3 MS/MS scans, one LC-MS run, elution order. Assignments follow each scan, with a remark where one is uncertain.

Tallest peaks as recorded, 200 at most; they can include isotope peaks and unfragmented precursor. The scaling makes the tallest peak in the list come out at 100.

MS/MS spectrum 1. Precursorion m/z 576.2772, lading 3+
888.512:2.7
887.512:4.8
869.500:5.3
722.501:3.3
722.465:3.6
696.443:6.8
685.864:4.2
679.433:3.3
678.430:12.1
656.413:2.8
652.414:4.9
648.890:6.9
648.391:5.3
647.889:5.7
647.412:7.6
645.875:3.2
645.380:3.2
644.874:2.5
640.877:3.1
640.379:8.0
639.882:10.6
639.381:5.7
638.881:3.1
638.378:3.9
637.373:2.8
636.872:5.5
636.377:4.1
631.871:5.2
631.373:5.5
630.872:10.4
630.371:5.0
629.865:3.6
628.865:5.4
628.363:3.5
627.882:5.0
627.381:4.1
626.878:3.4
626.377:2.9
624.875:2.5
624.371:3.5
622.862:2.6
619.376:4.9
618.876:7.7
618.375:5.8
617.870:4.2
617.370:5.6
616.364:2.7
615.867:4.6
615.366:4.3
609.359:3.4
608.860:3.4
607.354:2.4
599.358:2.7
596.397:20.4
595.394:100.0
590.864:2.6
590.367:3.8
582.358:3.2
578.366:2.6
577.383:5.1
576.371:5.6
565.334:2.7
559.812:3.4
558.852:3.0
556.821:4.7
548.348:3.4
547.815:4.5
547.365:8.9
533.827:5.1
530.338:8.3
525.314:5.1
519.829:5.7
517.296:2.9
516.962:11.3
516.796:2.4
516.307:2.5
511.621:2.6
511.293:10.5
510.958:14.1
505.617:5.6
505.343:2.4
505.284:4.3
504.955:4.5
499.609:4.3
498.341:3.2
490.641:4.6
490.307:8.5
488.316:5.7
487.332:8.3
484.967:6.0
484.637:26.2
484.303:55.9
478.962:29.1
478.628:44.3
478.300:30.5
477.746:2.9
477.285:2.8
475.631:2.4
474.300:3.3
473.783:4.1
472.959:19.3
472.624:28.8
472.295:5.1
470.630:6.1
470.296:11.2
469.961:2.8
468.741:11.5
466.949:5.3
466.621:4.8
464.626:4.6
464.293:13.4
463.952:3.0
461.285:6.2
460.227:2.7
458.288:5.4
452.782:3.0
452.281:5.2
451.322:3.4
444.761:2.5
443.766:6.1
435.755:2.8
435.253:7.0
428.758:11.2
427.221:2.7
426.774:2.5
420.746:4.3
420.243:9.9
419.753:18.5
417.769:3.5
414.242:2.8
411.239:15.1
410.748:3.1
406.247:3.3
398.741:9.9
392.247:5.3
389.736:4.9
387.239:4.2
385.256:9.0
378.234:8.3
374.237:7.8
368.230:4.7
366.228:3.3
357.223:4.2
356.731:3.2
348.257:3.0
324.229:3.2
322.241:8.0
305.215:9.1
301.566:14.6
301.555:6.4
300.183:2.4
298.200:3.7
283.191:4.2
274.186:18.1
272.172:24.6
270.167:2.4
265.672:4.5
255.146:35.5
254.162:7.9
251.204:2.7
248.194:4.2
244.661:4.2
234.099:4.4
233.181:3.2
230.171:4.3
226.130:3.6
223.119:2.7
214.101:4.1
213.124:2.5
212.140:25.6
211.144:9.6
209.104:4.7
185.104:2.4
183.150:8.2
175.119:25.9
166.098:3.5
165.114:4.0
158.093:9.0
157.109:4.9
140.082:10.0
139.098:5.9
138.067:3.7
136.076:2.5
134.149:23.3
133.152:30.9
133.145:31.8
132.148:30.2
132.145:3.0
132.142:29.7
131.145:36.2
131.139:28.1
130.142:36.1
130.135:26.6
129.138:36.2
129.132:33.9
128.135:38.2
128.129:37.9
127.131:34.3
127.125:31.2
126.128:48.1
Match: [TMTpro]-S[Phospho]RS[Phospho]RT[Phospho]PLLPR
Assignment confidence: 85%
Also possible: anything else (prob. 15%)
Molecular formula: C58[13C]7H119N20[15N]2O26P3
Calculated monoisotopic mass: 1725.8054 Da
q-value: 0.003
Fragment assignments:
reporter ion: 126.13
reporter ion: 127.13
reporter ion: 127.13
reporter ion: 128.13
reporter ion: 128.14
reporter ion: 129.13
reporter ion: 129.14
reporter ion: 130.14
reporter ion: 130.14
reporter ion: 131.14
reporter ion: 131.15
reporter ion: 132.14
reporter ion: 132.15
reporter ion: 132.15
reporter ion: 133.15
reporter ion: 133.15
reporter ion: 134.15
y1-18: 157.11
y1-17: 158.09
y1: 175.12
y2-18: 254.16
y2-17: 255.15
b2-98^2+: 265.67
y2: 272.17
y5^2+: 298.20
cleaved tag: 305.22
internal PLL: 324.23
y3-17: 368.23
y3: 385.26
y7-98^2+: 417.77
b4-98^2+: 427.22
y4: 498.34
b2-98: 530.34
y5-17: 578.37
y5: 595.39
y5 isotope: 596.40
y6-98: 678.43
y6-98 isotope: 679.43

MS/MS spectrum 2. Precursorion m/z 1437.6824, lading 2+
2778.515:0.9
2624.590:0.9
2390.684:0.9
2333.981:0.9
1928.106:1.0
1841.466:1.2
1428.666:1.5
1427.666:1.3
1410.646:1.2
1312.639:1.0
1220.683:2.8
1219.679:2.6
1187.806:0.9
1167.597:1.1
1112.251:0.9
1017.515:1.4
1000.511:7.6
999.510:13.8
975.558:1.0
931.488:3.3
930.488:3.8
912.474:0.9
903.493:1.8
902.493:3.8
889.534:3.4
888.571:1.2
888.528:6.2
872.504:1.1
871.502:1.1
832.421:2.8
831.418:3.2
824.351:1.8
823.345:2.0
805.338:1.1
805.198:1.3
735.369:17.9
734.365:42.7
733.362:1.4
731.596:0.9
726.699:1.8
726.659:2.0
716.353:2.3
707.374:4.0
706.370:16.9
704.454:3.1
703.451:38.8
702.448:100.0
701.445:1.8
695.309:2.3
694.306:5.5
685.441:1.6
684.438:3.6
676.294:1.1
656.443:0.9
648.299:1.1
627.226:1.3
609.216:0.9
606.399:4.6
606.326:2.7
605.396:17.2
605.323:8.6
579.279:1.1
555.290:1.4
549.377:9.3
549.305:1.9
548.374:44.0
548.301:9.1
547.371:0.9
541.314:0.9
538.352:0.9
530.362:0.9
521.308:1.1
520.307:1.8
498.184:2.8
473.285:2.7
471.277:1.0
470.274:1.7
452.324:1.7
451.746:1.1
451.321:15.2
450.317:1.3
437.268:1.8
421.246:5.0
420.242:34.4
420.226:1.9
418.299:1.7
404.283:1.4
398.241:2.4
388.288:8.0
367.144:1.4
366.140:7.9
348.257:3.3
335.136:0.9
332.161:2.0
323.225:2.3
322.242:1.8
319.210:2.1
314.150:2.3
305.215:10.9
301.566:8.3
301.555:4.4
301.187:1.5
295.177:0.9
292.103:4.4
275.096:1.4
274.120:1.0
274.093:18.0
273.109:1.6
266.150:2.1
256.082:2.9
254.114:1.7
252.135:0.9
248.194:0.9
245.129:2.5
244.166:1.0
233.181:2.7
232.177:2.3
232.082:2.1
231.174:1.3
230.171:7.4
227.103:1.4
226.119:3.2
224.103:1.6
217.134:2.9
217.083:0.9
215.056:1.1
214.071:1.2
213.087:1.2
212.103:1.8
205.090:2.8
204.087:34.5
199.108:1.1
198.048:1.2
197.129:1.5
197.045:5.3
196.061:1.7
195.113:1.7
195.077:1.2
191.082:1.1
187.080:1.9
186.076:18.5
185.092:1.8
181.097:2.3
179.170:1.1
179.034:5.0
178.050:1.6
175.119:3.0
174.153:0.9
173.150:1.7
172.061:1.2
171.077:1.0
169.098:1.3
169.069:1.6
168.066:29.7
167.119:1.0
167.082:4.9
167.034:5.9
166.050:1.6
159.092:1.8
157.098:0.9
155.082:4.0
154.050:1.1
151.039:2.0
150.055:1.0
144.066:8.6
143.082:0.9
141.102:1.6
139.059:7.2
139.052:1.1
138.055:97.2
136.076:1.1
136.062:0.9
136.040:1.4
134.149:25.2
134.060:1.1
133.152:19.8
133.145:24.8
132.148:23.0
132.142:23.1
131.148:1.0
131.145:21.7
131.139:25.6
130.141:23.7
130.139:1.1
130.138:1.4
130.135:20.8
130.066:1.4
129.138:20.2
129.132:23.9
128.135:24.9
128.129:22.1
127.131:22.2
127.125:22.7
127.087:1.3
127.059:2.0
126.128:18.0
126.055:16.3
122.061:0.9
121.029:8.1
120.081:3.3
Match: [TMTpro]-DQGEPVS[Phospho]PSEDEPFSWPGPK[TMTpro] via the M+1 peak
Assignment confidence: 55%
Also possible: [TMTpro]-DQGEPVSPS[Phospho]EDEPFSWPGPK[TMTpro] via the M+1 peak (prob. 40%)
Fragment assignments, taking the likeliest candidate:
Imm-F: 120.08
reporter ion: 126.13
internal PG-28: 127.09
reporter ion: 127.13
reporter ion: 127.13
reporter ion: 128.13
reporter ion: 128.14
reporter ion: 129.13
reporter ion: 129.14
reporter ion: 130.14
reporter ion: 130.14
reporter ion: 130.14
reporter ion: 130.14
reporter ion: 131.14
reporter ion: 131.15
reporter ion: 131.15
reporter ion: 132.14
reporter ion: 132.15
reporter ion: 133.15
reporter ion: 133.15
reporter ion: 134.15
internal PG: 155.08
internal PS-28: 157.10
Imm-W: 159.09
internal PS-18: 167.08
internal PS: 185.09
internal PV: 197.13
internal EP-28: 199.11
internal SE: 217.08
internal PF-28: 217.13
internal EP: 227.10
internal PF: 245.13
internal PGP: 252.14
internal SW: 274.12
cleaved tag: 305.22
internal PFS-18: 314.15
internal PFS: 332.16
b1: 420.24
b1 isotope: 421.25
y1: 451.32
y1 isotope: 452.32
a2: 520.31
a2 isotope: 521.31
y2-18: 530.36
b2: 548.30
y2: 548.37
b2 isotope: 549.31
y2 isotope: 549.38
b3: 605.32
y3: 605.40
b3 isotope: 606.33
y3 isotope: 606.40
y4-18: 684.44
y4-18 isotope: 685.44
y4: 702.45
y4 isotope: 703.45
y4 2nd isotope: 704.45
a4: 706.37
a4 isotope: 707.37
b4-18: 716.35
b4: 734.37
b4 isotope: 735.37
b5: 831.42
b5 isotope: 832.42
y5-17: 871.50
y5-17 isotope: 872.50
y5: 888.53
y5 isotope: 889.53
a6: 902.49
a6 isotope: 903.49
b6-18: 912.47
b6: 930.49
b6 isotope: 931.49
y6: 975.56
b7-98: 999.51
b7-98 isotope: 1000.51
y8: 1219.68
y8 isotope: 1220.68
b10-98: 1312.64
b11-98: 1427.67
prec-17^2+: 1428.67

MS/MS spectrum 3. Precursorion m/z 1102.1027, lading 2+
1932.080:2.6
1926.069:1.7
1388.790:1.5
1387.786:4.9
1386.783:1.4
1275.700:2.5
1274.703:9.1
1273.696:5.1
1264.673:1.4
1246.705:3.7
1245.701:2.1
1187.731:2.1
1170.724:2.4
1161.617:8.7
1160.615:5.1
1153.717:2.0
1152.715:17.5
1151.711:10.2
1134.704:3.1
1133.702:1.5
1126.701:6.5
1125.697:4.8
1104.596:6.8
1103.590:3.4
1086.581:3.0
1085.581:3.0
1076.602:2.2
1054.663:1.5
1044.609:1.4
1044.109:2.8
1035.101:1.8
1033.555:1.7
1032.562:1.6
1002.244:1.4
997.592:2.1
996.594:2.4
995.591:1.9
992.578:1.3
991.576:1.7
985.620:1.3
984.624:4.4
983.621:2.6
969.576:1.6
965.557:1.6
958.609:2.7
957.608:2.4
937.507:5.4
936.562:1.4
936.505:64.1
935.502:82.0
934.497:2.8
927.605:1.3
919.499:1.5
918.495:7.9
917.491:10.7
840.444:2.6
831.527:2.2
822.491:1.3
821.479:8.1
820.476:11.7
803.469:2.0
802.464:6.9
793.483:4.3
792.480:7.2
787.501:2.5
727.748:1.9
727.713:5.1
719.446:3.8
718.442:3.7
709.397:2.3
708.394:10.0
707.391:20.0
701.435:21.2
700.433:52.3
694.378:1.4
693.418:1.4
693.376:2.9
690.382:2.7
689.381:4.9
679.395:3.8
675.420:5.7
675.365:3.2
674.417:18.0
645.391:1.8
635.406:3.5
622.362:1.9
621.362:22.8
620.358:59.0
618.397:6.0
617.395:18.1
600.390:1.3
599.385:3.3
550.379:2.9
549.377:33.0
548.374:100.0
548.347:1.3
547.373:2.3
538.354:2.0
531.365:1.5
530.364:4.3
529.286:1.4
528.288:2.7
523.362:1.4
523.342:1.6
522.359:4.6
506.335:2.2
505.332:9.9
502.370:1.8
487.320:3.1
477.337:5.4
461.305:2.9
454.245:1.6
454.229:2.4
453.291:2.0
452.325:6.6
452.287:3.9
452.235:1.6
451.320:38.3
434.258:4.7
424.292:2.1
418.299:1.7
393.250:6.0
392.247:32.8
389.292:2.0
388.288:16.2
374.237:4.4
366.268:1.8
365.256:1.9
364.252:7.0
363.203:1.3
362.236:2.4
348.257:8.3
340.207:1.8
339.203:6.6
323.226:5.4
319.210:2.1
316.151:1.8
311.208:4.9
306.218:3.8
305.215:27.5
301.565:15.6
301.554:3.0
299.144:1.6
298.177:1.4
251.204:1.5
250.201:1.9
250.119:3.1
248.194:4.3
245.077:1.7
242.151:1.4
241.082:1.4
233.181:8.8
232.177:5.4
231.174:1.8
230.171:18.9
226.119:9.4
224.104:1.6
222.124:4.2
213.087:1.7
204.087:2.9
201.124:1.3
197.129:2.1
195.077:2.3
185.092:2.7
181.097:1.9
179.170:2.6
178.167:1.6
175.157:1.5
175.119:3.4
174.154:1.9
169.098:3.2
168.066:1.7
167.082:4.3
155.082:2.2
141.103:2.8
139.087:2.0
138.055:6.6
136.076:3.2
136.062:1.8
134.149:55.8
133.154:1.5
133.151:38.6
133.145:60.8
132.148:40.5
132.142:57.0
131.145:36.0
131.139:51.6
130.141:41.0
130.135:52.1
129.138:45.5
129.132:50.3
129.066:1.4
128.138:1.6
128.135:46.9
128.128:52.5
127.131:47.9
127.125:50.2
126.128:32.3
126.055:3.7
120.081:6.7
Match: [TMTpro]-SLDSLDPAGLLTS[Phospho]PK[TMTpro] via the M+1 peak
Assignment confidence: 60%
Also possible: [TMTpro]-SLDSLDPAGLLT[Phospho]SPK[TMTpro] via the M+1 peak (prob. 40%)
Fragment assignments, taking the likeliest candidate:
reporter ion: 126.13
reporter ion: 127.13
reporter ion: 127.13
reporter ion: 128.13
reporter ion: 128.14
reporter ion: 128.14
internal AG: 129.07
reporter ion: 129.13
reporter ion: 129.14
reporter ion: 130.14
reporter ion: 130.14
reporter ion: 131.14
reporter ion: 131.15
reporter ion: 132.14
reporter ion: 132.15
reporter ion: 133.15
reporter ion: 133.15
reporter ion: 133.15
reporter ion: 134.15
internal PA-28: 141.10
internal PA: 169.10
internal DP-28: 185.09
internal SL: 201.12
internal DP: 213.09
internal PAG: 226.12
internal AGL: 242.15
cleaved tag: 305.22
cleaved tag isotope: 306.22
internal LDS: 316.15
internal PAGL: 339.20
internal PAGL isotope: 340.21
a1: 364.25
a1 isotope: 365.26
b1: 392.25
b1 isotope: 393.25
y1: 451.32
internal PAGLL: 452.29
y1 isotope: 452.33
internal PAGLL isotope: 453.29
a2: 477.34
b2-18: 487.32
b2: 505.33
b2 isotope: 506.34
y2-18: 530.36
y2-18 isotope: 531.37
y2: 548.37
y2 isotope: 549.38
y2 2nd isotope: 550.38
y3-98: 617.40
y3-98 isotope: 618.40
b3: 620.36
b3 isotope: 621.36
b3 2nd isotope: 622.36
a4: 679.40
b4-18: 689.38
b4-18 isotope: 690.38
b4: 707.39
b4 isotope: 708.39
b4 2nd isotope: 709.40
y4-98: 718.44
y4-98 isotope: 719.45
a5: 792.48
a5 isotope: 793.48
b5-18: 802.46
b5-18 isotope: 803.47
b5: 820.48
b5 isotope: 821.48
y5-98: 831.53
b6-18: 917.49
b6-18 isotope: 918.50
b6-18 2nd isotope: 919.50
b6: 935.50
b6 isotope: 936.51
b6 2nd isotope: 937.51
b7: 1032.56
b8-18: 1085.58
b8-18 isotope: 1086.58
b9: 1160.62
b9 isotope: 1161.62
a10: 1245.70
a10 isotope: 1246.71
b10: 1273.70
b10 isotope: 1274.70
b10 2nd isotope: 1275.70
b11: 1386.78
b11 isotope: 1387.79
b11 2nd isotope: 1388.79

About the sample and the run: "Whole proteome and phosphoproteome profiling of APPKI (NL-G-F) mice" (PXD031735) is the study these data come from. The specimen is from Mus musculus. Sample details: material: brain. Digestion was done with trypsin. Fragmentation: HCD; instrument: Q Exactive HF.